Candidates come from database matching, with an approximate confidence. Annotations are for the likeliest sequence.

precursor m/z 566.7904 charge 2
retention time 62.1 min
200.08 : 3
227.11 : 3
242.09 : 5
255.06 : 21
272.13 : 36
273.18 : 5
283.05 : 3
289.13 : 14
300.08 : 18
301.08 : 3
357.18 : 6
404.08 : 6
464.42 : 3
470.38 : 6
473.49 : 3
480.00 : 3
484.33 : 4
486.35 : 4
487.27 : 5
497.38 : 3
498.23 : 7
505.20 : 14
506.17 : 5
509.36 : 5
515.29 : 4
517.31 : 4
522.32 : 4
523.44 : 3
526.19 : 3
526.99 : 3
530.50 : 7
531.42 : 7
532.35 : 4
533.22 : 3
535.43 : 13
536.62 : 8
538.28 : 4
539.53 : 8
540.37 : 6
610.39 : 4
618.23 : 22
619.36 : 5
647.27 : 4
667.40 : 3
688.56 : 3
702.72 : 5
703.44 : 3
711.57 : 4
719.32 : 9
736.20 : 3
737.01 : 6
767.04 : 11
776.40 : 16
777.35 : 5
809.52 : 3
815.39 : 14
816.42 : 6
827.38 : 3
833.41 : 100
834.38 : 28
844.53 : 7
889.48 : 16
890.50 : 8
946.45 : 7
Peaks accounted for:
mz,ion
289.13,y2 +NR
404.08,y3 +N[Deamidated]
505.20,y4 +T
618.23,y5 +L
719.32,y6 +T
776.40,y7 +G
833.41,y8 +G
946.45,y9 +L
300.08,b2 +WL
357.18,b3 +G
515.29,b5 +GT
844.53,b8 +LTN[Deamidated]
815.39,y8-H2O
610.39,b6-H2O
827.38,b8-NH3
272.13,a2
506.17,y4 isotope
619.36,y5 isotope
777.35,y7 isotope
834.38,y8 isotope
Best hit: WLGGTLTN[Deamidated]NR (confidence 0.99)
Intensity explained: 57%
Cleavages seen: 8 of 9
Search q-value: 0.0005
Protein's organism: Mesomycoplasma hyopneumoniae
Observed mass: 1131.566 Da
Order not fixed by the main ion series: N9-R10

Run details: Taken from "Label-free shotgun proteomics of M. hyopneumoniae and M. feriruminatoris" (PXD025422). The study's record names Mesomycoplasma hyopneumoniae 232 and Mycoplasma feriruminatoris. Recorded for this sample: strain: 232; material: cells; medium: Hayflick medium without glucose with 0.5% sodium pyruvate; time: 48 h growth. Proteolysis: trypsin. Mass spectrometer LTQ Orbitrap Velos, fragmentation CID. Fragment m/z values are accurate only to about 0.5.